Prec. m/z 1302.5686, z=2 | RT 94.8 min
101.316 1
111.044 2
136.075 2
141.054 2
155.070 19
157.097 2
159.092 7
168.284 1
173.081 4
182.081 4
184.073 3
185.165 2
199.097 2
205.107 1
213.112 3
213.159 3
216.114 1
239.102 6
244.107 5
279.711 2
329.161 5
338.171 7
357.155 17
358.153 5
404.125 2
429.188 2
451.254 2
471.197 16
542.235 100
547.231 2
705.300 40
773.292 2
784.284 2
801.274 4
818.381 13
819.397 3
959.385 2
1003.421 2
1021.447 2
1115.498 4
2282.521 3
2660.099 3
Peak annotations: 182.081 (y1) | 239.102 (y2) | 338.171 (y3) | 451.254 (y4) | 357.155 (b3) | 471.197 (b4) | 542.235 (b5) | 705.300 (b6) | 818.381 (b7) | 1003.421 (b9-NH3) | 329.161 (a3) | 157.097 (int(VG)) | 185.165 (int(IV-CO)) | 213.159 (int(IV)) | 216.114 (int(GW-CO)) | 244.107 (int(GW)) | 358.153 (int(GWN)) | 404.125 (int(C(cam)QD)) | 429.188 (int(GWNA)) | 136.075 (Imm-Y) | 159.092 (Imm-W)
Possible identities: {"(ac)-AGWNAYIDSLMADGTC(cam)QDAAIVGY": "probable, 90%"}
Mods: acetylation on the N-terminus and carbamidomethylation on C16; Molecular formula: C113H166N28O39S2; Monoisotopic mass: 2603.1308 Da; Explained intensity: 78%; Cleavages seen: 9 of 23; Taxon: Mus musculus; Neutral mass: 2603.123 Da; Stretches of unproven order: A1-W3, D8-A20

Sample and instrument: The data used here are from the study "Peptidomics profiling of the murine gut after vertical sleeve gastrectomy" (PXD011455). Sample organism: Mus musculus. The study asks whether raised plasma GLP-1 and PYY after bariatric surgery come from changes in gut hormone production. Peptides were profiled in stomach, intestinal regions and pancreas of mice after vertical sleeve gastrectomy or sham surgery. Recorded for this sample: extract: 80% acetonitrile supernatant, HLB solid phase extraction, reduced and alkylated peptides. Measurement was carried out with no protease digestion. Acquired on Q Exactive.